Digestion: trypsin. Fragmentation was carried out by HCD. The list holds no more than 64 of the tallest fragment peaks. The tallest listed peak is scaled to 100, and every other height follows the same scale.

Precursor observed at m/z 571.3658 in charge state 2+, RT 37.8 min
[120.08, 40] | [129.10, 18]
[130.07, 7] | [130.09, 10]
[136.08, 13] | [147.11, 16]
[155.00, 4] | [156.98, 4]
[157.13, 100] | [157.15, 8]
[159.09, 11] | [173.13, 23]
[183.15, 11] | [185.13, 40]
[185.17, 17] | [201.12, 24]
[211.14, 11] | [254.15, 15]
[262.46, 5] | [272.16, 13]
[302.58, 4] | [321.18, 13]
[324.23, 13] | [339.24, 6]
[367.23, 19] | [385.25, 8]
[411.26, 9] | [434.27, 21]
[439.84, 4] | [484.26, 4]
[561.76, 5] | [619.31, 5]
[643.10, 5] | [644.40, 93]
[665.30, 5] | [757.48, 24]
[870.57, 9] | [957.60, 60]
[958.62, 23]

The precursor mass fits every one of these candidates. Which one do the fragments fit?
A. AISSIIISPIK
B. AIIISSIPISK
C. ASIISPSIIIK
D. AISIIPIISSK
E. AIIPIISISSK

Best fit: D
Ion types: b and y; matched: 5 for A, 4 for B, 5 for C, 10 for D and 5 for E.

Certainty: 0.99
Ion assignments: y1-18 at 129.10; y1-17 at 130.09; y1 at 147.11; a2 at 157.13; int(IS-28) at 173.13; int(IP-28) at 183.15; b2 at 185.13; int(IS) at 201.12; int(IP) at 211.14; b3-18 at 254.15; b3 at 272.16; y3 at 321.18; int(IIP) at 324.23; b4-18 at 367.23; b4 at 385.25; int(SIIP) at 411.26; y4 at 434.27; y6 at 644.40; y7 at 757.48; y8 at 870.57; y9 at 957.60